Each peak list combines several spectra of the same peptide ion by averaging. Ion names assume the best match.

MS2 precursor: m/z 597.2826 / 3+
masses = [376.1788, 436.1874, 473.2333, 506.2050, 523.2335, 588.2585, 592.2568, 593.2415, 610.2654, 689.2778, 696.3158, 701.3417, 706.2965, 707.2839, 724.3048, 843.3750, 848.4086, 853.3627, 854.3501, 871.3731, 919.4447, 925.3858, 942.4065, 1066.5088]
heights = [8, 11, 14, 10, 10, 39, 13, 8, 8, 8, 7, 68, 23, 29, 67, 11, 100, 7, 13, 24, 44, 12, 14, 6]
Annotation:
- 376.18: FLD internal
- 436.19: b7^2
- 473.23: y3
- 506.21: b4-17
- 523.23: b4
- 588.26: y4
- 592.26: b5-18
- 593.24: b5-17
- 610.27: b5
- 696.32: a6
- 701.34: y5
- 706.30: b6-18
- 707.28: b6-17
- 724.30: b6
- 843.38: a7
- 848.41: y6
- 853.36: b7-18
- 854.35: b7-17
- 871.37: b7
- 919.44: y7
- 925.39: b8-17
- 942.41: b8
- 1066.51: y8
Putative peptide: QHWASNFAFLDYYK
Confidence in the match: 0.99
Not ruled out: none
Mods: none
Chemical formula: C87H112N20O22
Calculated monoisotopic mass: 1788.8260 Da
Bond coverage: 8 of 13
Residues whose order the peaks leave open: Q1-A4, Y12-K14

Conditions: The sample was sourced from Zea mays. The fragmentation method was CID.